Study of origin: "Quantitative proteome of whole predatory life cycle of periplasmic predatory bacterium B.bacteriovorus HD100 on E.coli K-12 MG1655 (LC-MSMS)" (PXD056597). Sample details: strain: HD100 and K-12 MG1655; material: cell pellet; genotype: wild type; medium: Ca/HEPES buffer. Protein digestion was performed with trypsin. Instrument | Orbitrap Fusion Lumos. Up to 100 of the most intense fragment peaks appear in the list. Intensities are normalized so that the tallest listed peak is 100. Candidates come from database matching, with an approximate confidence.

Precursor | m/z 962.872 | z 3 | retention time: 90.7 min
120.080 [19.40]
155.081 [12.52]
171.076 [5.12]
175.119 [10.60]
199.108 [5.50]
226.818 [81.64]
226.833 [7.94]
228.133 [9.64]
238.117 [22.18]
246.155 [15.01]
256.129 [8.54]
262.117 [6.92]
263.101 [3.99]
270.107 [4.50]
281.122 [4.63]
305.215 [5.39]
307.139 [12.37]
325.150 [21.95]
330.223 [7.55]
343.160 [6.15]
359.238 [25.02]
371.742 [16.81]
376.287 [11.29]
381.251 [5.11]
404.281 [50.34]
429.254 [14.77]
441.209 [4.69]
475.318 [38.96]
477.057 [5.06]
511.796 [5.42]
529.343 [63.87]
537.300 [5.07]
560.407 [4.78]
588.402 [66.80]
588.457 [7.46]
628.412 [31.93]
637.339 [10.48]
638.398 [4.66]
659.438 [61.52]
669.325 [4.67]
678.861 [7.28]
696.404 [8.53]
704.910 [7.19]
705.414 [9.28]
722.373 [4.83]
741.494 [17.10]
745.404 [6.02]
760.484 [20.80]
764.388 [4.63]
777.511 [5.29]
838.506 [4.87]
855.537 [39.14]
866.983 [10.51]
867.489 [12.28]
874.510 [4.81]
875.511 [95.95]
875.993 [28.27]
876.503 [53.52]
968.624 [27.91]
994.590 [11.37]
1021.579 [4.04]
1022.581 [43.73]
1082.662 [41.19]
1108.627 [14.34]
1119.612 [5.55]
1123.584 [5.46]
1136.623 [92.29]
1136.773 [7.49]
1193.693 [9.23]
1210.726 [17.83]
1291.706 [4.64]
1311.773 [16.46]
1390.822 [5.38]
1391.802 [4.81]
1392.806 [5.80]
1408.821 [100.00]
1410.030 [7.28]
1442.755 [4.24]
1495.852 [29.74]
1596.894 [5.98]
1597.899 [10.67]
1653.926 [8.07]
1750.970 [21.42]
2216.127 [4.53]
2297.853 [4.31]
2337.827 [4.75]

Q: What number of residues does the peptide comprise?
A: Residues: 25.

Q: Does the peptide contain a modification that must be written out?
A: Yes. Modification entry: a TMTpro tag on the N-terminus.

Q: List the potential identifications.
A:
  (+304.21)-VALATDFNPGTSPTQNLNLVGLLAR (confidence 0.99)

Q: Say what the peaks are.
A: y1 +R 175.119 | y2 +A 246.155 | y3 +L 359.238 | y5 +GL 529.343 | y6 +V 628.412 | y7 +L 741.494 | y8 +N 855.537 | y9 +L 968.624 | y10 +N 1082.662 | y11 +Q 1210.726 | y12 +T 1311.773 | y13 +P 1408.821 | y13++ 704.910 | y14 +S 1495.852 | y15 +T 1596.894 | y16 +G 1653.926 | y17 +P 1750.970 | y17++ 875.993 | b1 +(+304.21)-V 404.281 | b2 +A 475.318 | b3 +L 588.402 | b4 +A 659.438 | b5 +T 760.484 | b6 +D 875.511 | b7 +F 1022.581 | b8 +N 1136.623 | y8-NH3 838.506 | y11-NH3 1193.693 | y13-H2O 1390.822 | y13-NH3 1391.802 | y13-NH3++ 696.404 | y17-H2O++ 866.983 | a1 376.287 | a3 560.407 | a7 994.590 | a8 1108.627 | PG internal 155.081 | PT internal 199.108 | NL internal 228.133 | PGT-H2O internal 238.117 | PGT internal 256.129 | FN internal 262.117 | DF internal 263.101 | PGTS internal 343.160 | PTQN internal 441.209 | imm. F 120.080 | intact tag 305.215 | y13++ 13C 705.414 | y17-H2O++ 13C 867.489 | y13-NH3 13C 1392.806 | y15 13C 1597.899

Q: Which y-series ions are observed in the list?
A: y1, y2, y3, y5, y6, y7, y8, y9, y10, y11, y12, y13, y14, y15, y16 and y17.